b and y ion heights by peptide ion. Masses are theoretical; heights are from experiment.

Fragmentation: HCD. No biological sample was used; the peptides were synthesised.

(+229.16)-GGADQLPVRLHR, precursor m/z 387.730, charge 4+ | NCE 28
175.119, 23 "y1"
259.833, 6 "y6(3+)"
287.192, 3 "b1"
291.185, 2 "y4(2+)"
312.178, 2 "y2"
340.719, 7 "y5(2+)"
344.213, 20 "b2"
389.246, 100 "y6(2+)"
415.250, 28 "b3"
425.262, 4 "y3"
445.788, 19 "y7(2+)"
509.817, 7 "y8(2+)"
530.277, 36 "b4"
567.331, 2 "y9(2+)"
658.336, 29 "b5"

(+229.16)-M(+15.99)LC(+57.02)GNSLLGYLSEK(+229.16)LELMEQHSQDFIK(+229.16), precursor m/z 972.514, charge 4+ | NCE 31
376.276, 58 "y1"
377.206, 8 "b1"
489.360, 26 "y2"
490.290, 5 "b2"
552.306, 58 "y7(2+)"
616.335, 21 "y8(2+)"
636.428, 55 "y3"
650.320, 5 "b3"
680.857, 5 "y9(2+)"
735.410, 8 "y14(3+)"
746.377, 8 "y10(2+)"
751.455, 45 "y4"
802.919, 13 "y11(2+)"
807.435, 8 "y16(3+)"
821.385, 5 "b5"
845.129, 3 "y17(3+)"
867.440, 5 "y12(2+)"
879.514, 50 "y5"
899.484, 5 "y18(3+)"
908.417, 13 "b6"
918.491, 5 "y19(3+)"
923.982, 5 "y13(2+)"
966.546, 100 "y6"
974.504, 24 "b21(3+)"
1003.515, 29 "b22(3+)"
1021.047, 13 "b14(2+)"
1021.501, 24 "b7"
1046.201, 8 "b23(3+)"
1077.589, 8 "b15(2+)"
1084.543, 26 "b24(3+)"
1102.611, 8 "y14(2+)"
1103.605, 32 "y7"
1133.256, 3 "y25(3+)"
1133.566, 18 "b25(3+)"
1142.110, 24 "b16(2+)"
1167.132, 16 "y15(2+)"
1170.951, 8 "y26(3+)"
1171.261, 18 "b26(3+)"
1191.606, 13 "b9"
1198.652, 16 "b17(2+)"
1210.648, 24 "y16(2+)"
1231.663, 5 "y8"
1264.172, 16 "b18(2+)"
1267.190, 11 "y17(2+)"
1328.694, 26 "b19(2+)"
1354.670, 5 "b10"
1360.706, 18 "y9"
1377.233, 18 "y19(2+)"
1392.723, 29 "b20(2+)"
1433.775, 5 "y20(2+)"

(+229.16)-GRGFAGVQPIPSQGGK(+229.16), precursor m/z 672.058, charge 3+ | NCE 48
217.152, 4 "y2(2+)"
222.150, 8 "b2(2+)"
287.192, 10 "b1"
324.195, 5 "b4(2+)"
359.714, 9 "b5(2+)"
376.276, 50 "y1"
388.224, 91 "b6(2+)"
433.297, 41 "y2"
437.758, 47 "b7(2+)"
443.293, 15 "b2"
490.319, 98 "y3"
500.314, 6 "b3"
501.788, 100 "b8(2+)"
550.314, 13 "b9(2+)"
618.377, 29 "y4"
647.383, 5 "b4"
705.409, 54 "y5"
718.420, 11 "b5"
775.441, 64 "b6"
802.462, 64 "y6"
874.510, 45 "b7"
1002.568, 26 "b8"

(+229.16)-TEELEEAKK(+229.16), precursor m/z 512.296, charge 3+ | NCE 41
252.689, 5 "y2(2+)"
288.208, 5 "y3(2+)"
331.218, 4 "b1"
376.276, 100 "y1"
460.260, 18 "b2"
504.371, 29 "y2"
575.408, 17 "y3"
589.303, 59 "b3"
702.387, 25 "b4"
704.450, 10 "y4"
831.430, 23 "b5"
833.493, 3 "y5"
960.472, 9 "b6"

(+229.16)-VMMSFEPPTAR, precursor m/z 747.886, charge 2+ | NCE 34
175.119, 19 "y1"
246.156, 3 "y2"
329.239, 33 "b1"
444.257, 2 "y4"
460.279, 19 "b2"
541.309, 100 "y5"
591.320, 12 "b3"
670.352, 3 "y6"
678.352, 13 "b4"
817.420, 4 "y7"
825.420, 12 "b5"
904.452, 8 "y8"
954.463, 51 "b6"
1035.493, 7 "y9"
1051.515, 1 "b7"
1166.533, 16 "y10"
1320.653, 1 "b10"

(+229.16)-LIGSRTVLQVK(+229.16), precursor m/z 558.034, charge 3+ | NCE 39
343.254, 67 "b1"
376.276, 100 "y1"
378.750, 33 "b5(2+)"
456.338, 33 "b2"
475.344, 100 "y2"
599.379, 50 "b9(2+)"
600.392, 17 "b4"
603.403, 83 "y3"
608.882, 50 "y9(2+)"
648.914, 17 "b10(2+)"
665.424, 83 "y10(2+)"
716.487, 67 "y4"

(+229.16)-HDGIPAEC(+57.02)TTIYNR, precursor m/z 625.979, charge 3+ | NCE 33
175.119, 5 "y1"
241.632, 4 "b2(2+)"
270.142, 15 "b3(2+)"
289.162, 5 "y2"
326.684, 7 "b4(2+)"
367.229, 6 "b1"
375.211, 7 "b5(2+)"
410.729, 6 "b6(2+)"
452.225, 23 "y3"
464.221, 1 "y7(2+)"
475.251, 7 "b7(2+)"
482.256, 11 "b2"
539.278, 46 "b3"
555.266, 2 "b8(2+)"
565.309, 15 "y4"
612.788, 23 "y10(2+)"
652.362, 100 "b4"
666.357, 27 "y5"
749.414, 2 "b5"
767.405, 25 "y6"
820.451, 7 "b6"
927.435, 24 "y7"
949.494, 8 "b7"
1056.478, 17 "y8"
1109.525, 1 "b8"
1127.515, 12 "y9"
1224.568, 9 "y10"